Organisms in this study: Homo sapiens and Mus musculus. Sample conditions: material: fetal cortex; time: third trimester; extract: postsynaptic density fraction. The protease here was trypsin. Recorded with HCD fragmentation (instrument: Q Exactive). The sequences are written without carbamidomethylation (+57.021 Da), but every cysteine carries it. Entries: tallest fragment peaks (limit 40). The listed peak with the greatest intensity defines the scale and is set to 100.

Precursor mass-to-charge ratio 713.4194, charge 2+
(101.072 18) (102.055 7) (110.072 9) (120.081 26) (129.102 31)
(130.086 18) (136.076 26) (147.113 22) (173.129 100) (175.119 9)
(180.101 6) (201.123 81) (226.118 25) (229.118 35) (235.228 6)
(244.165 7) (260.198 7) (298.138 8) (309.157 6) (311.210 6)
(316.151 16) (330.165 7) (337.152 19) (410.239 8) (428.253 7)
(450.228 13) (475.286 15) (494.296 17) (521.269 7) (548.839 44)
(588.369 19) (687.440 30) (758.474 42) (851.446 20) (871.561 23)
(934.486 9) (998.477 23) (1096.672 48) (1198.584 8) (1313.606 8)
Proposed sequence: TVEPGALAVLSQLK
Confidence: almost certain
Calculated monoisotopic mass: 1424.8239 Da
Precursor error: +0.3 ppm
Share of listed intensity explained: 70%
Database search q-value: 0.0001
Precursor neutral mass: 1424.824 Da
Residues whose order the peaks leave open: T1-V2, P4-A6, S11-Q12
Fragment matches:
147.113	y1
260.198	y2
475.286	y4
588.369	y5
687.440	y6
758.474	y7
871.561	y8
1096.672	y11
548.839	y11(2+)
201.123	b2
330.165	b3
129.102	y1-H2O
130.086	y1-NH3
173.129	a2
226.118	int PGA
229.118	int VE
410.239	int PGALA
428.253	int VLSQ
101.072	imm Q
102.055	imm E